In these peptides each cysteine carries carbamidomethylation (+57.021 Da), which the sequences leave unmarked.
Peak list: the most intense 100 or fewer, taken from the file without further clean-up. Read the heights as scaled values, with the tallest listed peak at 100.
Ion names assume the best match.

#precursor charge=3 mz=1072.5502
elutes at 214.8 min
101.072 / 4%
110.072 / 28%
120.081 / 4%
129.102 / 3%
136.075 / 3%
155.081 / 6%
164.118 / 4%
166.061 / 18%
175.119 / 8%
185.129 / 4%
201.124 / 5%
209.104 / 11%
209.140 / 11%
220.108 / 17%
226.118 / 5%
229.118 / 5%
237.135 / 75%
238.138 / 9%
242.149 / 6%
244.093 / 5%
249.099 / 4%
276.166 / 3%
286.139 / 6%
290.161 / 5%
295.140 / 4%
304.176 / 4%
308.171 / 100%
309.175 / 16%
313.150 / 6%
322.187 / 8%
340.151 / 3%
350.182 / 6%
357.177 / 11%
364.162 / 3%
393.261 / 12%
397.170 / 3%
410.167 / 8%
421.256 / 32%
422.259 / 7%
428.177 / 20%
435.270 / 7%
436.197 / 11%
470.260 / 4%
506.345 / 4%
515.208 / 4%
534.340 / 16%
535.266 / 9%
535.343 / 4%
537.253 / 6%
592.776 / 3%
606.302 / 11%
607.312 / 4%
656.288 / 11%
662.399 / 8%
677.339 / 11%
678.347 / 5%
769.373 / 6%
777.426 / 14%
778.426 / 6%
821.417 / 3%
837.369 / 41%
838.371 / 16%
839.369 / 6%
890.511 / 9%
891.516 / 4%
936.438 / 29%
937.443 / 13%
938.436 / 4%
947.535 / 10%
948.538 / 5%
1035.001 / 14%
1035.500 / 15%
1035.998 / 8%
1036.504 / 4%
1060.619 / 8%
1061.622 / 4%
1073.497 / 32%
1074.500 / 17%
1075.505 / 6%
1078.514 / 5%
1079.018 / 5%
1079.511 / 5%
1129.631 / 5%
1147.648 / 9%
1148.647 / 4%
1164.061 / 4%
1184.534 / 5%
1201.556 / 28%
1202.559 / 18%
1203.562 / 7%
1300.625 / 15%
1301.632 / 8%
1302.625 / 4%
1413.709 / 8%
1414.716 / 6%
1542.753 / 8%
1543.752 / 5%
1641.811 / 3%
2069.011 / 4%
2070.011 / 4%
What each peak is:
y1 +R 175.119
y2 +T 276.166
y3 +C 436.197
y4 +V 535.266
y5 +A 606.302
y6 +A 677.339
y7 +C 837.369
y8 +V 936.438
y9++ +H 537.253
y10 +Q 1201.556
y11 +V 1300.625
y12 +L 1413.709
y13 +E 1542.753
y14 +V 1641.811
y14++ 821.417
y19++ 1035.001
y20++ +S 1078.514
b2 +VH 237.135
b3 +A 308.171
b4 +I 421.256
b5 +L 534.340
b6 +Q 662.399
b7 +D 777.426
b8 +L 890.511
b9 +G 947.535
b10 +L 1060.619
b11 +S 1147.648
y5-NH3++ 295.140
y10-NH3 1184.534
b3-H2O 290.161
b11-H2O 1129.631
a2 209.140
a4 393.261
a5 506.345
int. PG 155.081
int. AI 185.129
int. LS 201.124
int. HA 209.104
int. PGA 226.118
int. DL 229.118
int. LQ 242.149
int. QD 244.093
int. DLG 286.139
int. SPGA 313.150
int. HAI 322.187
int. LQD 357.177
int. PGASD 428.177
int. HAIL 435.270
int. ILQD 470.260
Imm-Q 101.072
Imm-H 110.072
b2 iso1 238.138
b3 iso1 309.175
b4 iso1 422.259
b5 iso1 535.343
y6 iso1 678.347
b7 iso1 778.426
y7 iso1 838.371
y7 iso2 839.369
b8 iso1 891.516
y8 iso1 937.443
b9 iso1 948.538
y19++ iso1 1035.500
y19++ iso2 1035.998
y19++ iso3 1036.504
b10 iso1 1061.622
y20++ iso1 1079.018
y20++ iso2 1079.511
b11 iso1 1148.647
y10 iso1 1202.559
y10 iso2 1203.562
y11 iso1 1301.632
y11 iso2 1302.625
y12 iso1 1414.716
y13 iso1 1543.752
Putative IDs:
1) VHAILQDLGLSPGASDVELVQHVCAAVCTR (0.99)
Modifications: only the fixed ones; Formula: C137H227N41O44S2; Precursor error: +1.9 ppm; Bond coverage: 24 of 29; Protein match: Hexokinase-3 (HK3, P52790); Measured neutral mass: 3214.629 Da

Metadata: The sample was taken from Homo sapiens. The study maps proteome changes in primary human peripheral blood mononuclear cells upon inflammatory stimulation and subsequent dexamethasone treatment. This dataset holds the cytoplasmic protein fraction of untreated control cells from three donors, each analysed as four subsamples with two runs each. Experimental condition: material: peripheral blood mononuclear cells; treatment: untreated control; extract: cytoplasmic proteins; method: LC-MS/MS, Q Exactive. For digestion, trypsin was used. MS/MS fragmentation: HCD.